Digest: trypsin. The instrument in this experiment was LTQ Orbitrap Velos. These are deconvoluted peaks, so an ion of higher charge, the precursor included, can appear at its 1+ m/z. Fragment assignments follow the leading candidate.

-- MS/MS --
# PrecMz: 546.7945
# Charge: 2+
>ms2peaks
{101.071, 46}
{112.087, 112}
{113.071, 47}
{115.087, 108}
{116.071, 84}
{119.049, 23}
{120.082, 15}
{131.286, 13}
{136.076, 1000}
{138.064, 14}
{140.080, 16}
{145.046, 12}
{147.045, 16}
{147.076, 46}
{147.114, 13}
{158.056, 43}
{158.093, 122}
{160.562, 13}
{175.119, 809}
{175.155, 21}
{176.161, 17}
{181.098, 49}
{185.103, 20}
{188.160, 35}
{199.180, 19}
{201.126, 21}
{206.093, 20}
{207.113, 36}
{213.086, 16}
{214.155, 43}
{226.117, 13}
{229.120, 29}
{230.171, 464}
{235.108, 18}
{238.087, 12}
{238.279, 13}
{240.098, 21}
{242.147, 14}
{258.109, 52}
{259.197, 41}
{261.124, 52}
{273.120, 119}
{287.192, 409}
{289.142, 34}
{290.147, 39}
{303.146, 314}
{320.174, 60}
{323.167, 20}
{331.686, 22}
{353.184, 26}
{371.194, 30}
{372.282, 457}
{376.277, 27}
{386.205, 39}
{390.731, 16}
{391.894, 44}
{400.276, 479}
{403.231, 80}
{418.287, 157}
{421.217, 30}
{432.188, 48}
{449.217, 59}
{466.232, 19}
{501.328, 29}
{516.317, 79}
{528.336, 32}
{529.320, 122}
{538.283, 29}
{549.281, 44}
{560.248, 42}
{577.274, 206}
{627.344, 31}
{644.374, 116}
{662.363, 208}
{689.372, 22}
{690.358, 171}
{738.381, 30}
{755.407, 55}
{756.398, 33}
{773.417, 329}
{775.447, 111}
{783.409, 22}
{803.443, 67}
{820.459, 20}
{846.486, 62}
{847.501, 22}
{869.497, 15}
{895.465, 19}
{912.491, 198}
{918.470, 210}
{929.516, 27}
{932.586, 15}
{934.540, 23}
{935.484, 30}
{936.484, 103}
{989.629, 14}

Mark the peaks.
y1 at 175.119, y2 at 290.147, y3 at 403.231, y4 at 516.317, y5 at 644.374, y6 at 773.417, y7 at 929.516, b2 at 320.174, b3 at 449.217, b4 at 577.274, b4++ at 289.142, b5 at 690.358, b6 at 803.443, b7 at 918.470, y1-NH3 at 158.093, y2-NH3 at 273.120, y3-NH3 at 386.205, y5-NH3 at 627.344, y6-H2O at 755.407, y6-NH3 at 756.398, y7-NH3 at 912.491, b2-NH3 at 303.146, b3-NH3 at 432.188, b4-NH3 at 560.248, a3 at 421.217, a4 at 549.281, a5 at 662.363, a6 at 775.447, precursor-NH3++ at 538.283, LD-CO internal at 201.126, LD internal at 229.120, EQ-H2O internal at 240.098, EQ internal at 258.109, EQL-H2O internal at 353.184, EQL internal at 371.194, imm. Q at 101.071, imm. R-NH3 at 112.087, imm. Y at 136.076

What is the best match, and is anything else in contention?
YREQLLDR (prob. 0.99)

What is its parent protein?
Charged multivesicular body protein 6 (Chmp6, P0C0A3), residues 69 to 76.

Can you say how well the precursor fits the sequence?
Theoretical m/z 546.7935; mass error +1.9 ppm.

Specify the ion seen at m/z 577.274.
m/z 577.274 is due to b4, that is, the first 4 residues (YREQ), charge 1+.